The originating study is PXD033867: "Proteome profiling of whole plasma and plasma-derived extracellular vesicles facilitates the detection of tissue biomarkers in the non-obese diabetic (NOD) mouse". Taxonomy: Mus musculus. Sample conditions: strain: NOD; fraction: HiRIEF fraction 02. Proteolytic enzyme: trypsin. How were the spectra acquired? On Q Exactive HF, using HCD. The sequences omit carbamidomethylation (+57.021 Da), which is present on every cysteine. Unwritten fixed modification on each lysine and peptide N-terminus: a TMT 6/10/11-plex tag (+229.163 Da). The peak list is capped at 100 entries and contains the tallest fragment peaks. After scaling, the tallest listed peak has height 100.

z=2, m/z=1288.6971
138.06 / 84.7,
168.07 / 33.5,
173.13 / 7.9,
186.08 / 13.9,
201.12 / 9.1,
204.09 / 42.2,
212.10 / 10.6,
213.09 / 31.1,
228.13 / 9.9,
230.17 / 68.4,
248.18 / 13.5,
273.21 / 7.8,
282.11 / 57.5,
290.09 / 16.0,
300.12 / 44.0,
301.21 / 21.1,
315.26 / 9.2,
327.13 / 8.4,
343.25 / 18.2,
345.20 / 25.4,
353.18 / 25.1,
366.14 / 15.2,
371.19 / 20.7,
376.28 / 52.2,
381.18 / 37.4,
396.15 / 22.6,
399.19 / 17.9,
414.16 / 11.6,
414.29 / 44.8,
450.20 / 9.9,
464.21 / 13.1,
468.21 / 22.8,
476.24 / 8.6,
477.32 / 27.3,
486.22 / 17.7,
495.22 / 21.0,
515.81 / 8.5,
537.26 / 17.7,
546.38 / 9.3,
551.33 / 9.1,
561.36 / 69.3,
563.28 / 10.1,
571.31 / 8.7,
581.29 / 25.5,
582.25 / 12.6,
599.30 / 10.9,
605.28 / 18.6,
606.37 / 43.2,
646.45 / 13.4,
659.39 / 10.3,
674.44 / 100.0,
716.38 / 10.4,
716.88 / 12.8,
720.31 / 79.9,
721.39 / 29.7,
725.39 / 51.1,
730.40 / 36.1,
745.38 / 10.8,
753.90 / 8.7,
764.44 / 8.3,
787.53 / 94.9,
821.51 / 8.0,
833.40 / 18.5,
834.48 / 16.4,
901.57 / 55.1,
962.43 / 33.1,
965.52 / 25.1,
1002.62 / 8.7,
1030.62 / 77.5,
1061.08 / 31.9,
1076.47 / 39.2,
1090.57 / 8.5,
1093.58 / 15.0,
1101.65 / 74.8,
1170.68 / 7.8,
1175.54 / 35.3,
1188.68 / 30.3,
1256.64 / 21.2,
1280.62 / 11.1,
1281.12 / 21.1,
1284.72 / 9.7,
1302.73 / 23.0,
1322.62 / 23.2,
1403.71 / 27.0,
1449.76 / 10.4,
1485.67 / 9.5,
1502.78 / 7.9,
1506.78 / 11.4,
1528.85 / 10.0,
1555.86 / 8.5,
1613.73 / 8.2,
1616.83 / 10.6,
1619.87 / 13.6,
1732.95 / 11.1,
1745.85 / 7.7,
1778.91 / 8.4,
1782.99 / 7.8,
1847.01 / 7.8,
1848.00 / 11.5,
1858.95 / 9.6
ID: AIFILNEASNM[Oxidation]GLLNPDSVSLI 99%
Theoretical neutral mass: 2575.3770 Da; Precursor mass error: +1.0 ppm; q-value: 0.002; Peptide ends: one end was not made by the enzyme; Order not shown by the fragments: P16-I22
Matched peaks: 674.44 is b4+; 787.53 is b5+; 1030.62 is b7+; 1101.65 is b8+; 561.36 is b3+; 230.17 is intact tag; 282.11 is int. PDS-H2O; 901.57 is b6+; 414.29 is b2+; 300.12 is int. PDS; 730.40 is y7+; 1188.68 is b9+; 1302.73 is b10+; 301.21 is b1+; 399.19 is int. PDSV; 486.22 is int. PDSVS; 1619.87 is b13+; 646.45 is a4+; 414.16 is int. NPDS; 1848.00 is b15+ 13C; 1506.78 is b12+; 1732.95 is b14+; 599.30 is int. PDSVSL; 1449.76 is b11+; 1284.72 is b10-H2O+; 1002.62 is a7+; 1555.86 is b13-CH4SO+; 327.13 is int. NPD; 273.21 is a1+; 1782.99 is b15-CH4SO+; 1847.01 is b15+; 1170.68 is b9-H2O+